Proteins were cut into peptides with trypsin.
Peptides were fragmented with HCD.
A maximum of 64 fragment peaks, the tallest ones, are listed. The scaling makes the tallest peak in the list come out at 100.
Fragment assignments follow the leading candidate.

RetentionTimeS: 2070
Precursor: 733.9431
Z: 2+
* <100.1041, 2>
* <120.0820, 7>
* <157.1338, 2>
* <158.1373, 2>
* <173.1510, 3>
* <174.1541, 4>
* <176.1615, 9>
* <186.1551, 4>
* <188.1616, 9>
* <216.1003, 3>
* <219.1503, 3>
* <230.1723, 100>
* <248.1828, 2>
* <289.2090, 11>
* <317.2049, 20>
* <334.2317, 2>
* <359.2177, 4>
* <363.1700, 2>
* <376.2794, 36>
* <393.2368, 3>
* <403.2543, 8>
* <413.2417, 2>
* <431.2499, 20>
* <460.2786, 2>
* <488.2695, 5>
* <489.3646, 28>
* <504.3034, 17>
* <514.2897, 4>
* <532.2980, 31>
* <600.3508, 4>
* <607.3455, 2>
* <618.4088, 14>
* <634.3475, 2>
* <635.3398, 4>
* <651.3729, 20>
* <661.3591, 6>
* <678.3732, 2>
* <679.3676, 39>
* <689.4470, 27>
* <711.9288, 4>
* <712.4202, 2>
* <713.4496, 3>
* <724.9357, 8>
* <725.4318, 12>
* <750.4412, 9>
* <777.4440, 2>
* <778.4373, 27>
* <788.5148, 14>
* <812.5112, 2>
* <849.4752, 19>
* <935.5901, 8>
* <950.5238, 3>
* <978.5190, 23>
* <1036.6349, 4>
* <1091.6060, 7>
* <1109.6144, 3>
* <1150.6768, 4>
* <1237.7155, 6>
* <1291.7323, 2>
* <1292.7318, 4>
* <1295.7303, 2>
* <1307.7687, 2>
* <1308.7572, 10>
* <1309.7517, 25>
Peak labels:
- 230.1723: intact tag
- 679.3676: b4
- 376.2794: y1
- 532.2980: b3
- 489.3646: y2
- 778.4373: b5
- 689.4470: y4
- 978.5190: b7
- 317.2049: b1
- 431.2499: b2
- 651.3729: a4
- 849.4752: b6
- 504.3034: a3
- 788.5148: y5
- 618.4088: y3
- 725.4318: p-NH3++
- 289.2090: a1
- 750.4412: a5
- 935.5901: y6
- 403.2543: a2
- 724.9357: p-H2O++
- 1091.6060: b8
- 120.0820: imm. F
- 661.3591: b4-H2O
- 1150.6768: y8
- 1036.6349: y7
- 514.2897: b3-H2O
- 216.1003: internal-NT
- 950.5238: a7
- 413.2417: b2-H2O
- 363.1700: internal-NTF
Peptide: (tmt)-SNTFVAELK(tmt), very high, 99%
PTMs: a TMT 6/10/11-plex tag on the N-terminus and a TMT 6/10/11-plex tag on K9
Backbone bonds with an ion: 8 of 8
Order not shown by the fragments: none